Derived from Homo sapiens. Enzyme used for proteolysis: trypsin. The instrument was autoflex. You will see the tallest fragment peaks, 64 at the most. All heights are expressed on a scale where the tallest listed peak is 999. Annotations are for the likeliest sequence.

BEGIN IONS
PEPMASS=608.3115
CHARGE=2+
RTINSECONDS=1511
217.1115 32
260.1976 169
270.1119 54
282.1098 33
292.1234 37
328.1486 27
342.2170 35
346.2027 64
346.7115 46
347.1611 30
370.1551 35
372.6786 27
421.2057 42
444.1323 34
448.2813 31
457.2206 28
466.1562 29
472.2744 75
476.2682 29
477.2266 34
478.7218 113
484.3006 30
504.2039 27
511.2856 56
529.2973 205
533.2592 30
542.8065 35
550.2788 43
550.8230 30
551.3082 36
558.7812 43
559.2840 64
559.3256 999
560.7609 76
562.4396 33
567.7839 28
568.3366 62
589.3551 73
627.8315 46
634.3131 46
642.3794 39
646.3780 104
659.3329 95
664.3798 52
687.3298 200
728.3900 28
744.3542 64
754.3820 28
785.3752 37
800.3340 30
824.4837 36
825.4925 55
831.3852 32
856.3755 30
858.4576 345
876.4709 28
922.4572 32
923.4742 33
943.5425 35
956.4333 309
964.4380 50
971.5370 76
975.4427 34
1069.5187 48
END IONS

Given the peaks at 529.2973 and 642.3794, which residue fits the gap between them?
Gap 113.0821: leucine or isoleucine (L/I), residue mass 113.0841.

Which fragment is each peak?
- 260.20: y2 +IK
- 472.27: y4 +PD
- 529.30: y5 +G
- 642.38: y6 +I
- 922.46: y8 +S[+79.9663]L
- 687.33: b5
- 744.35: b6 +G
- 372.68: b6++
- 421.21: b7++ +P
- 956.43: b8 +D
- 478.72: b8++
- 1069.52: b9 +I
- 511.29: y5-H2O
- 824.48: y8-H3PO4
- 444.13: b3-NH3
- 476.27: b4-H3PO4
- 589.36: b5-H3PO4
- 646.38: b6-H3PO4
- 858.46: b8-H3PO4
- 971.54: b9-H3PO4
- 659.33: a5
- 559.33: p-H3PO4++

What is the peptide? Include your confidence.
RHS[+79.9663]LIGPDIK
ID confidence: confident

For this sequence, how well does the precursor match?
A theoretical m/z of 608.3159 puts the error at -7.3 ppm.

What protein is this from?
Multiple PDZ domain protein (MPDZ, O75970), residues 1076 to 1085.

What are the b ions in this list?
b5, b6, b7, b8 and b9.

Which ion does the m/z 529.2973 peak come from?
The annotation at m/z 529.2973 is y5, which stands for the last 5 residues (GPDIK), charge 1+.